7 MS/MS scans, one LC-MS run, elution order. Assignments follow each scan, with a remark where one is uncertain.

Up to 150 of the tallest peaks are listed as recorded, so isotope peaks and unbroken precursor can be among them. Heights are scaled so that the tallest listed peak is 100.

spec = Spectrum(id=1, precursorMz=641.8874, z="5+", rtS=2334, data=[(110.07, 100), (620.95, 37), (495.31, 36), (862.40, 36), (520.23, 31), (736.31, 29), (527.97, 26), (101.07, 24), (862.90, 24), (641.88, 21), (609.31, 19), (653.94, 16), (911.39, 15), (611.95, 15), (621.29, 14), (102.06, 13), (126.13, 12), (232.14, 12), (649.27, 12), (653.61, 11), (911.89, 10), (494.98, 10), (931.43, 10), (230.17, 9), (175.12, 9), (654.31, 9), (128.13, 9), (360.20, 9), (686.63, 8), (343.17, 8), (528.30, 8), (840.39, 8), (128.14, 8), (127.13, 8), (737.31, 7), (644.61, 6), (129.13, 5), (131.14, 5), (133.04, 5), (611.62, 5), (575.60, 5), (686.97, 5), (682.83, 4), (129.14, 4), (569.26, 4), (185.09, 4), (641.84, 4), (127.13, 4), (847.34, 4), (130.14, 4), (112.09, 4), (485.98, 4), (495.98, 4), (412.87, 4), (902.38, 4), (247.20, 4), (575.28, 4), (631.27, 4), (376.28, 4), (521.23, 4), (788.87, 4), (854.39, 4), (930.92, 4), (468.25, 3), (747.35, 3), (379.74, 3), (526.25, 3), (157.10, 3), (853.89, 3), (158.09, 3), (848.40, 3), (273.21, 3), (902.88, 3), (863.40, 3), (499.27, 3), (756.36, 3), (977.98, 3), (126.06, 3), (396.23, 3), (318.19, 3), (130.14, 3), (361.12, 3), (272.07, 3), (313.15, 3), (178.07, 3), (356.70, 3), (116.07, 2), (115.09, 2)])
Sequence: [TMT6plex]-AES[Phospho]GRNHGESQETEHVVPSQSEC[Carbamidomethyl]QGR via the M+1 peak
Posterior probability: 98%
Cleavages seen: 9 of 25 | Neutral mass: 3204.401 Da (M+1 peak)
Explained peaks: y1 at 175.12 | y2 at 232.14 | y3 at 360.20 | y4 at 520.23 | y5 at 649.27 | y6 at 736.31 | b14²⁺ at 911.39 | b15³⁺ at 653.61 | b16³⁺ at 686.63 | y1-NH3 at 158.09 | y3-NH3 at 343.17 | y5-H2O at 631.27 | y7-NH3 at 847.34 | b3-H3PO4 at 499.27 | b5-H3PO4²⁺ at 356.70 | b9-H3PO4²⁺ at 575.28 | b11-H3PO4²⁺ at 682.83 | b12-H3PO4²⁺ at 747.35 | b14-H3PO4²⁺ at 862.40 | b14-H2O²⁺ at 902.38 | b15-H3PO4²⁺ at 930.92 | a1 at 273.21 | int. PS-CO at 157.10 | int. PS at 185.09 | int. PSQ at 313.15 | Q immonium at 101.07 | E immonium at 102.06 | H immonium at 110.07 | R-NH3 immonium at 112.09 | C(cam) immonium at 133.04 | whole tag at 230.17 | reporter ion at 126.13 | reporter ion at 127.13 | reporter ion at 127.13 | reporter ion at 128.13 | reporter ion at 128.14 | reporter ion at 129.13 | reporter ion at 129.14 | reporter ion at 130.14 | reporter ion at 130.14 | reporter ion at 131.14 | y4+i at 521.23 | b15³⁺+i at 653.94 | b16³⁺+i at 686.97 | y6+i at 737.31 | b14-H3PO4²⁺+i at 862.90 | b14-H3PO4²⁺+2i at 863.40 | b14-H2O²⁺+i at 902.88 | b14²⁺+i at 911.89 | b15-H3PO4²⁺+i at 931.43

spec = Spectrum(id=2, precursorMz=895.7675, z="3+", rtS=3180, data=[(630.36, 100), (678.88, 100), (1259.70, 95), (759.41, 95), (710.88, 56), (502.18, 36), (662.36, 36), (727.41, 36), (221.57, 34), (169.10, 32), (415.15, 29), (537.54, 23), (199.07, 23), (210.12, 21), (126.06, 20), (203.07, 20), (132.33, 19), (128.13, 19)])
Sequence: unidentified
Neutral mass: 2684.281 Da

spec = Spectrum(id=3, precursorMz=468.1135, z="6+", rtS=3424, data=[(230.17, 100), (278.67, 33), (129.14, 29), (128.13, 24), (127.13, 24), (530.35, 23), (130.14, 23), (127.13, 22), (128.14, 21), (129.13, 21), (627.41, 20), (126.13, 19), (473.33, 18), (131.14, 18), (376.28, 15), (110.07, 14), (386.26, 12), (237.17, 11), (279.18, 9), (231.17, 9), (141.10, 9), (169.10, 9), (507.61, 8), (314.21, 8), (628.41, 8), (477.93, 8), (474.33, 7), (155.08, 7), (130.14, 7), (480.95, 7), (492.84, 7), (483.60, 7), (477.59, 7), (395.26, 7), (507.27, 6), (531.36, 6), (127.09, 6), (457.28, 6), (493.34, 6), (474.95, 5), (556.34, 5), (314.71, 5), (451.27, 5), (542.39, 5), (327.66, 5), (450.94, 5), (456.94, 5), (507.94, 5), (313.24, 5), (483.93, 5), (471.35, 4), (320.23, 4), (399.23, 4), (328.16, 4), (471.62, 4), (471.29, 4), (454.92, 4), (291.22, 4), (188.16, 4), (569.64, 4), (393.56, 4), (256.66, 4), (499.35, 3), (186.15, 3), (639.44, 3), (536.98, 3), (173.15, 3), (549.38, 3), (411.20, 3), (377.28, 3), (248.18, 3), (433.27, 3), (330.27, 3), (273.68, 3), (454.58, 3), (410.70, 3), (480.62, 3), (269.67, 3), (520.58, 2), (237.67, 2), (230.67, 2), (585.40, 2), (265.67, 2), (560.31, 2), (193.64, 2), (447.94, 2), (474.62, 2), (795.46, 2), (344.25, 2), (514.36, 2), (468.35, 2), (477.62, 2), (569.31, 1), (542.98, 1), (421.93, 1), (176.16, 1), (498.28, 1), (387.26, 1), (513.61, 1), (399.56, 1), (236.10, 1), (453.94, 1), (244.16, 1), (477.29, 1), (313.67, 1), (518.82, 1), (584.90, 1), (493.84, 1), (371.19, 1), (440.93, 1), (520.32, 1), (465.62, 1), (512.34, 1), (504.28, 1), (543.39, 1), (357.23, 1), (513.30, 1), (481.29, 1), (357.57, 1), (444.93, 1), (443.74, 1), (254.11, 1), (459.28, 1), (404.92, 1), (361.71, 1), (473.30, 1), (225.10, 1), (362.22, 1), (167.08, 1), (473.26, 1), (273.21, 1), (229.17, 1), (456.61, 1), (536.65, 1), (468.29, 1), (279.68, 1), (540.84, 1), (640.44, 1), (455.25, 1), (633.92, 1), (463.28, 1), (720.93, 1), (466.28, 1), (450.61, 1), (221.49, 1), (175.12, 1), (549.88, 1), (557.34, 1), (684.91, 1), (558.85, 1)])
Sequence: [TMT6plex]-RTS[Phospho]PSK[TMT6plex]PSSAPALK[TMT6plex]PGPK[TMT6plex] via the M+1 peak
Posterior probability: 90%
Other possibilities: [TMT6plex]-RT[Phospho]SPSK[TMT6plex]PSSAPALK[TMT6plex]PGPK[TMT6plex] via the M+1 peak, probability 5%
Cleavages seen: 11 of 17 | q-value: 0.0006 | Neutral mass: 2802.637 Da (M+1 peak)
Explained peaks, taking the likeliest candidate: y1 at 376.28 | y2 at 473.33 | y2²⁺ at 237.17 | y3 at 530.35 | y4 at 627.41 | y4²⁺ at 314.21 | y5²⁺ at 492.84 | y6²⁺ at 549.38 | y7²⁺ at 584.90 | b1²⁺ at 193.64 | b2²⁺ at 244.16 | b3²⁺ at 327.66 | b6³⁺ at 399.23 | b12³⁺ at 569.31 | y3-H2O at 512.34 | b3-H3PO4 at 556.34 | b3-H3PO4²⁺ at 278.67 | b5-H2O²⁺ at 410.70 | b9-H3PO4²⁺ at 684.91 | int. ALK[TMT6plex] at 542.39 | int. PALK[TMT6plex] at 639.44 | whole tag at 230.17 | reporter ion at 126.13 | reporter ion at 127.13 | reporter ion at 127.13 | reporter ion at 128.13 | reporter ion at 128.14 | reporter ion at 129.13 | reporter ion at 129.14 | reporter ion at 130.14 | reporter ion at 130.14 | reporter ion at 131.14 | whole tag+i at 231.17 | y2²⁺+i at 237.67 | b3-H3PO4²⁺+i at 279.18 | b3-H3PO4²⁺+2i at 279.68 | y4²⁺+i at 314.71 | b3²⁺+i at 328.16 | y1+i at 377.28 | b6³⁺+i at 399.56 | b5-H2O²⁺+i at 411.20 | y2+i at 474.33 | y5²⁺+i at 493.34 | y5²⁺+2i at 493.84 | y3+i at 531.36 | int. ALK[TMT6plex]+i at 543.39 | y6²⁺+i at 549.88 | b3-H3PO4+i at 557.34 | b12³⁺+i at 569.64 | y7²⁺+i at 585.40 | y4+i at 628.41 | int. PALK[TMT6plex]+i at 640.44

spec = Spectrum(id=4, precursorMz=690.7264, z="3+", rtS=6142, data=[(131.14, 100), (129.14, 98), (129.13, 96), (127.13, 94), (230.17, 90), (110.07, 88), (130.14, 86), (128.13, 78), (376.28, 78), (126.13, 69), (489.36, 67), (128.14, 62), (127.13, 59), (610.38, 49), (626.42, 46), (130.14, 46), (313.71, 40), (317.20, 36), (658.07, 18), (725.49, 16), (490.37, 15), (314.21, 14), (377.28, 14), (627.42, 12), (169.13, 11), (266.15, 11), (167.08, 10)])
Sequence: [TMT6plex]-SPPVLGSAAAS[Phospho]PVHLK[TMT6plex] via the M+1 peak
Posterior probability: 50%
Other possibilities: [TMT6plex]-SPPVLGS[Phospho]AAASPVHLK[TMT6plex] via the M+1 peak, probability 40%
Neutral mass: 2069.157 Da (M+1 peak)
Explained peaks, taking the likeliest candidate: y1 at 376.28 | y2 at 489.36 | y3 at 626.42 | y3²⁺ at 313.71 | y4 at 725.49 | b1 at 317.20 | b4 at 610.38 | H immonium at 110.07 | whole tag at 230.17 | reporter ion at 126.13 | reporter ion at 127.13 | reporter ion at 127.13 | reporter ion at 128.13 | reporter ion at 128.14 | reporter ion at 129.13 | reporter ion at 129.14 | reporter ion at 130.14 | reporter ion at 130.14 | reporter ion at 131.14 | y3²⁺+i at 314.21 | y1+i at 377.28 | y2+i at 490.37 | y3+i at 627.42

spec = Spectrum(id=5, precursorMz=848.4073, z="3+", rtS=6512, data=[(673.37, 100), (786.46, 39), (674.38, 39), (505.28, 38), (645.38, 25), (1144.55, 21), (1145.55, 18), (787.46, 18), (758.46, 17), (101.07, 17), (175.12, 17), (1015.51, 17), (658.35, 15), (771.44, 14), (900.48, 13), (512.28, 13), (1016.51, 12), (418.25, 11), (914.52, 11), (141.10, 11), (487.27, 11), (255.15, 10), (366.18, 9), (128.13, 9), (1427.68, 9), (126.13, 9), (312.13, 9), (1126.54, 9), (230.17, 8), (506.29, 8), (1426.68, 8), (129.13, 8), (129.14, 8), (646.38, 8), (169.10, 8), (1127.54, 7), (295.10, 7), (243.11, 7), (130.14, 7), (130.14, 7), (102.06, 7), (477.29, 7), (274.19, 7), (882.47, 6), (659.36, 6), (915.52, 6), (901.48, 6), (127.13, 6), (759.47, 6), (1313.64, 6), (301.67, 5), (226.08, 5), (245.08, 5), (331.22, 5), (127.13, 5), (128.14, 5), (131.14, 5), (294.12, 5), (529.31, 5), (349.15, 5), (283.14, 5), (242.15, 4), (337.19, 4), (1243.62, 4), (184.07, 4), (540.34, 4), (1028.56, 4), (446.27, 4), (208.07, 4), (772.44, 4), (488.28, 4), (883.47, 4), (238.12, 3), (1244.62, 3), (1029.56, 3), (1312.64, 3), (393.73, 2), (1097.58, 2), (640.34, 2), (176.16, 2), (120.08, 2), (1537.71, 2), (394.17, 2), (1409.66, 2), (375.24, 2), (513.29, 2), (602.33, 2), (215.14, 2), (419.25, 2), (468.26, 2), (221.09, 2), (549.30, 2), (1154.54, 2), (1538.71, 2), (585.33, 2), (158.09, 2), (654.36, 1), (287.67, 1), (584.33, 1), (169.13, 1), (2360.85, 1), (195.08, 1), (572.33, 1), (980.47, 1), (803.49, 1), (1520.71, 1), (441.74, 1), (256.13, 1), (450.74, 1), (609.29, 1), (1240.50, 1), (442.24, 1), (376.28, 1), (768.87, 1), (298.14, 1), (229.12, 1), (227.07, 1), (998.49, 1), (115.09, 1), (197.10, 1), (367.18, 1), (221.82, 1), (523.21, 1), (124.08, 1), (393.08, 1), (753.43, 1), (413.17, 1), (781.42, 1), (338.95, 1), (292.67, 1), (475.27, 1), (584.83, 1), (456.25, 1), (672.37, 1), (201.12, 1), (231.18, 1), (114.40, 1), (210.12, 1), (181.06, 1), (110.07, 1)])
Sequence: no peptide assigned
Neutral mass: 2542.200 Da

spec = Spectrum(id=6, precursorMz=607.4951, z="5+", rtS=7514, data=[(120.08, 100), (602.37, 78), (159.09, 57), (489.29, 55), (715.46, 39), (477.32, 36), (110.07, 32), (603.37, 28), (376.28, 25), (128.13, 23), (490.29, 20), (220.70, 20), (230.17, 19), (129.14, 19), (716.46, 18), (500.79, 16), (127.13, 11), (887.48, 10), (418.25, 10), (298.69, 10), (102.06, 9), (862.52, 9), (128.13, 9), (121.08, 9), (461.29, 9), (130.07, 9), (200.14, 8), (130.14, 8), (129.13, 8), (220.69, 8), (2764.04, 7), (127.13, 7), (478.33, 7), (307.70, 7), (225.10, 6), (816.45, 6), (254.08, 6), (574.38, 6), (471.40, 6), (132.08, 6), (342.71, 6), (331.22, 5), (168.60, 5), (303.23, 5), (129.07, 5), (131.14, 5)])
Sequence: [TMT6plex]-TSALLFSS[Phospho]DEEDQWNIADSHTK[TMT6plex] via the M+1 peak
Posterior probability: 45%
Other possibilities: [TMT6plex]-TSALLFS[Phospho]SDEEDQWNIADSHTK[TMT6plex] via the M+1 peak, probability 45%; [TMT6plex]-TSALLFS[Phospho]SDEEDQWN[Deamidated]IADSHTK[TMT6plex], probability 5%
Neutral mass: 3032.439 Da (M+1 peak)
Explained peaks, taking the likeliest candidate: y1 at 376.28 | y2 at 477.32 | y3²⁺ at 307.70 | y5 at 816.45 | y6 at 887.48 | y7²⁺ at 500.79 | b1 at 331.22 | b2 at 418.25 | b3 at 489.29 | b4 at 602.37 | b5 at 715.46 | b6 at 862.52 | y3-H2O²⁺ at 298.69 | a1 at 303.23 | a3 at 461.29 | a4 at 574.38 | int. SH at 225.10 | E immonium at 102.06 | H immonium at 110.07 | F immonium at 120.08 | W immonium at 159.09 | whole tag at 230.17 | reporter ion at 127.13 | reporter ion at 127.13 | reporter ion at 128.13 | reporter ion at 128.13 | reporter ion at 129.13 | reporter ion at 129.14 | reporter ion at 130.14 | reporter ion at 131.14 | F immonium+i at 121.08 | y2+i at 478.33 | b3+i at 490.29 | b4+i at 603.37 | b5+i at 716.46

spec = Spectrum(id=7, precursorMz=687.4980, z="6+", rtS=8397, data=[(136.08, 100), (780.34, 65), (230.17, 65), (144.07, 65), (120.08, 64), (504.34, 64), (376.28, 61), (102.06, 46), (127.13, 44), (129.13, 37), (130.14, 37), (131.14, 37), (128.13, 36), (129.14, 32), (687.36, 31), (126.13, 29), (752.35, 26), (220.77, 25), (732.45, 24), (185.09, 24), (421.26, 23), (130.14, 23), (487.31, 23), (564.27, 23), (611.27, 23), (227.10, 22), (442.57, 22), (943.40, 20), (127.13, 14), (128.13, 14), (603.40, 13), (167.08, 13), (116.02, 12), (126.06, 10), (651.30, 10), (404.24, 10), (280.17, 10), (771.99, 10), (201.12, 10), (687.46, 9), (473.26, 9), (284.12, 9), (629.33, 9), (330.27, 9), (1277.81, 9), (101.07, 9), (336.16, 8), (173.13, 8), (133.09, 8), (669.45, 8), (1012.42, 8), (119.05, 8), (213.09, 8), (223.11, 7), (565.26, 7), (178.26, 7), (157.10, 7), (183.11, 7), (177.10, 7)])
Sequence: [TMT6plex]-SSC[Carbamidomethyl]SEYS[Phospho]PSIESDPEGFEIS[Phospho]PEK[TMT6plex]IIEVQK[TMT6plex] via the M+1 peak
Posterior probability: 45%
Other possibilities: [TMT6plex]-SSC[Carbamidomethyl]SEYS[Phospho]PS[Phospho]IESDPEGFEISPEK[TMT6plex]IIEVQK[TMT6plex] via the M+1 peak, probability 15%; [TMT6plex]-SSC[Carbamidomethyl]SEYS[Phospho]PSIES[Phospho]DPEGFEISPEK[TMT6plex]IIEVQK[TMT6plex] via the M+1 peak, probability 15%
Neutral mass: 4118.944 Da (M+1 peak)
Explained peaks, taking the likeliest candidate: y1 at 376.28 | y2 at 504.34 | y3 at 603.40 | y4 at 732.45 | b2 at 404.24 | b3 at 564.27 | b4 at 651.30 | b5 at 780.34 | b6 at 943.40 | y2-NH3 at 487.31 | b7-H3PO4 at 1012.42 | a5 at 752.35 | int. PS-CO at 157.10 | int. PS-H2O at 167.08 | int. SI-CO at 173.13 | int. SI-H2O at 183.11 | int. PS at 185.09 | int. SI at 201.12 | int. DP at 213.09 | int. PE at 227.10 | int. PEG at 284.12 | Q immonium at 101.07 | E immonium at 102.06 | F immonium at 120.08 | Y immonium at 136.08 | whole tag at 230.17 | reporter ion at 126.13 | reporter ion at 127.13 | reporter ion at 127.13 | reporter ion at 128.13 | reporter ion at 128.13 | reporter ion at 129.13 | reporter ion at 129.14 | reporter ion at 130.14 | reporter ion at 130.14 | reporter ion at 131.14

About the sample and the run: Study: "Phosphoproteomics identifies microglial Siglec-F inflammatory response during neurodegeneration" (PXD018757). This sample is of Mus musculus origin. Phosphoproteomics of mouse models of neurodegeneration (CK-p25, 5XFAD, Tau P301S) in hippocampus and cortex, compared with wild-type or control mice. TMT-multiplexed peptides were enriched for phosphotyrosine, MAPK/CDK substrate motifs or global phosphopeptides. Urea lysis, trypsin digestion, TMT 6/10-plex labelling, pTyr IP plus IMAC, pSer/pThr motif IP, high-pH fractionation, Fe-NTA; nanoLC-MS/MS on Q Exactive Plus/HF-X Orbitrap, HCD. Recorded for this sample: method: TMT labelled, phosphopeptide enrichment, LC-MS/MS. The proteins underwent trypsin digestion. Fragmentation used: HCD.